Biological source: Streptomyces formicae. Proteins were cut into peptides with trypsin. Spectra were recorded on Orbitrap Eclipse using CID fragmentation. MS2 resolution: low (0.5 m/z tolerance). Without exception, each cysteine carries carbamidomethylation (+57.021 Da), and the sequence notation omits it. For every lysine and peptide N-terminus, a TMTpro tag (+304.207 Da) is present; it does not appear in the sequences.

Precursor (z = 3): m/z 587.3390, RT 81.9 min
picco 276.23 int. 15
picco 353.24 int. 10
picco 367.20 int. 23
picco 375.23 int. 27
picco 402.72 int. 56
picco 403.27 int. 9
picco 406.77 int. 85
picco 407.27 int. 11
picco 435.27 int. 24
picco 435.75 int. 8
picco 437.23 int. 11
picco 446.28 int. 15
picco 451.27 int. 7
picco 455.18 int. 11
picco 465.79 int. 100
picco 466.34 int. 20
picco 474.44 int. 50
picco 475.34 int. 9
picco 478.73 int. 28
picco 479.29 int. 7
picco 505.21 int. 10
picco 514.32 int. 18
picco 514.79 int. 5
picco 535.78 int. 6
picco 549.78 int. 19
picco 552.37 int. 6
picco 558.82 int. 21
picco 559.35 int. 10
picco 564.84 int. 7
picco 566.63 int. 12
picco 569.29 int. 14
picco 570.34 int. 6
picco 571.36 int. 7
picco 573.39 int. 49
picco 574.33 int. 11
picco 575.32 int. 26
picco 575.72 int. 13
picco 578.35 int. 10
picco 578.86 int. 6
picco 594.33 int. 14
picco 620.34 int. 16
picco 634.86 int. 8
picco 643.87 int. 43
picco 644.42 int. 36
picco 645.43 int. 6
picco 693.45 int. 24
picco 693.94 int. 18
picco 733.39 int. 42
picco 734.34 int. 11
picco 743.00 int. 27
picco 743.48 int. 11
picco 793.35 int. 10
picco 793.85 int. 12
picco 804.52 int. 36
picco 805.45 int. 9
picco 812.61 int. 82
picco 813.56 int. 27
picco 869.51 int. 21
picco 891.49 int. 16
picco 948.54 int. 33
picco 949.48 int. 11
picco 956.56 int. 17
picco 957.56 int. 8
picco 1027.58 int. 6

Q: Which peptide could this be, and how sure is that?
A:
1. EWLASGPAAVVVTR | 99%

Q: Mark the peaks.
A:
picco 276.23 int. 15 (y2)
picco 353.24 int. 10 (unknown)
picco 367.20 int. 23 (unknown)
picco 375.23 int. 27 (y3)
picco 402.72 int. 56 (b4^2)
picco 403.27 int. 9 (unknown)
picco 406.77 int. 85 (y8^2)
picco 407.27 int. 11 (unknown)
picco 435.27 int. 24 (y9^2)
picco 435.75 int. 8 (unknown)
picco 437.23 int. 11 (unknown)
picco 446.28 int. 15 (unknown)
picco 451.27 int. 7 (unknown)
picco 455.18 int. 11 (unknown)
picco 465.79 int. 100 (unknown)
picco 466.34 int. 20 (unknown)
picco 474.44 int. 50 (y4)
picco 475.34 int. 9 (y4 isotope)
picco 478.73 int. 28 (y10^2)
picco 479.29 int. 7 (unknown)
picco 505.21 int. 10 (unknown)
picco 514.32 int. 18 (y11^2 or b7-H2O^2)
picco 514.79 int. 5 (unknown)
picco 535.78 int. 6 (unknown)
picco 549.78 int. 19 (b8-H2O^2)
picco 552.37 int. 6 (unknown)
picco 558.82 int. 21 (b8^2)
picco 559.35 int. 10 (unknown)
picco 564.84 int. 7 (unknown)
picco 566.63 int. 12 (unknown)
picco 569.29 int. 14 (unknown)
picco 570.34 int. 6 (unknown)
picco 571.36 int. 7 (unknown)
picco 573.39 int. 49 (y5)
picco 574.33 int. 11 (y5 isotope)
picco 575.32 int. 26 (unknown)
picco 575.72 int. 13 (unknown)
picco 578.35 int. 10 (unknown)
picco 578.86 int. 6 (unknown)
picco 594.33 int. 14 (b9^2)
picco 620.34 int. 16 (b2)
picco 634.86 int. 8 (b10-H2O^2)
picco 643.87 int. 43 (b10^2)
picco 644.42 int. 36 (y6)
picco 645.43 int. 6 (y6 isotope)
picco 693.45 int. 24 (b11^2)
picco 693.94 int. 18 (unknown)
picco 733.39 int. 42 (b3)
picco 734.34 int. 11 (b3 isotope)
picco 743.00 int. 27 (b12^2)
picco 743.48 int. 11 (unknown)
picco 793.35 int. 10 (unknown)
picco 793.85 int. 12 (unknown)
picco 804.52 int. 36 (b4)
picco 805.45 int. 9 (b4 isotope)
picco 812.61 int. 82 (y8)
picco 813.56 int. 27 (y8 isotope)
picco 869.51 int. 21 (y9)
picco 891.49 int. 16 (b5)
picco 948.54 int. 33 (b6)
picco 949.48 int. 11 (b6 isotope)
picco 956.56 int. 17 (y10)
picco 957.56 int. 8 (y10 isotope)
picco 1027.58 int. 6 (unknown)

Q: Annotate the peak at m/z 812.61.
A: m/z 812.61 represents y8, namely the last 8 residues (PAAVVVTR), charge 1+.

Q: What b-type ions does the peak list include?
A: b2, b3, b4, b5, b6, b8, b9, b10, b11 and b12.

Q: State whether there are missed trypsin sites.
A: Zero.

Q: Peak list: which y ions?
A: y2, y3, y4, y5, y6, y8, y9 and y10.